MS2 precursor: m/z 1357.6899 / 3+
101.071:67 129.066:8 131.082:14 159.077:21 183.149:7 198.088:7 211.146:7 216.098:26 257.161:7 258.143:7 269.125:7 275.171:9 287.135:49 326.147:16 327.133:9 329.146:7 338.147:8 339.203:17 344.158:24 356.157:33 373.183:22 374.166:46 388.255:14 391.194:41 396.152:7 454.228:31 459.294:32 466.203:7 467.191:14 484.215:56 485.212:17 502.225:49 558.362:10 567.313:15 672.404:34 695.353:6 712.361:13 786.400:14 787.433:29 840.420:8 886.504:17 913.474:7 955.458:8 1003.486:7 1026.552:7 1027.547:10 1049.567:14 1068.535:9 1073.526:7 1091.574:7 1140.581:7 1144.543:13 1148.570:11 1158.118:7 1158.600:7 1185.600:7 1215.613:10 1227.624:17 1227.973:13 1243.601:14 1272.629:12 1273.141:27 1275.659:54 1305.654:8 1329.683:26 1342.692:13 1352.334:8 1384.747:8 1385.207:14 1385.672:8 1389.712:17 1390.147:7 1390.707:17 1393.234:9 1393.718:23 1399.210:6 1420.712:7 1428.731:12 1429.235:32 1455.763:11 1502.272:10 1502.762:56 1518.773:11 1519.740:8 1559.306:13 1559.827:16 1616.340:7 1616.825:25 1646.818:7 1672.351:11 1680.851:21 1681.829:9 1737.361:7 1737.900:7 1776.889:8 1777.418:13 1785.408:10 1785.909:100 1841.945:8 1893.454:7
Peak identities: {"101.071": "imm. Q", "1502.762": "b27-H2O^2+", "484.215": "b5-H2O", "1275.659": "y11", "287.135": "b3", "502.225": "b5", "374.166": "b4", "672.404": "y6", "356.157": "b4-H2O", "459.294": "y4", "1429.235": "y25^2+ 13C", "454.228": "int(PIQD)", "787.433": "y7", "1273.141": "y22^2+ 13C", "216.098": "int(QS)", "344.158": "int(QSQ)", "159.077": "b2", "1390.707": "y12 13C", "886.504": "y8", "1389.712": "y12", "339.203": "int(QPI)", "326.147": "int(QSQ-H2O)", "567.313": "int(PIQDI)", "388.255": "y3", "1049.567": "y9", "131.082": "a2", "712.361": "b7", "1428.731": "y25^2+", "1272.629": "y22^2+", "1518.773": "y13", "558.362": "y5", "1502.272": "y26^2+", "1215.613": "b11", "1785.408": "y31^2+", "1068.535": "b10", "275.171": "y2", "1393.234": "y24^2+", "1776.889": "y31-NH3^2+", "955.458": "b9", "840.420": "b8", "269.125": "b3-H2O", "198.088": "int(QS-H2O)", "183.149": "int(PI-CO)", "257.161": "y2-H2O", "329.146": "int(VDN)", "1616.340": "y28^2+", "1646.818": "y14", "211.146": "int(PI)", "1158.118": "y20^2+", "258.143": "y2-NH3", "695.353": "y12^2+"}
Possible sequences:
1) SAQSQPIQDIFAQINDRINTALQENPEYVDNVALQK: confident
PTMs: none; Precursor error: +3.3 ppm; Matched intensity: 61%; Taxon: Cellulophaga lytica; Observed mass: 4070.048 Da; Order not fixed by the main ion series: S1-A2, P6-I7, Q13-I14, N15-D16, R17-L22, P26-E27, Q35-K36

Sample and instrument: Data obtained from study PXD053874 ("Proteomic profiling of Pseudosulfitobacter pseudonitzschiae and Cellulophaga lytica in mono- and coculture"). Species listed for the study: Cellulophaga lytica and Pseudosulfitobacter pseudonitzschiae. Sample details: material: cells from agar colonies; medium: RMAR agar (1.2% agar). The enzyme used for digestion was trypsin. Fragmentation by HCD; spectra measured on Orbitrap Exploris 480.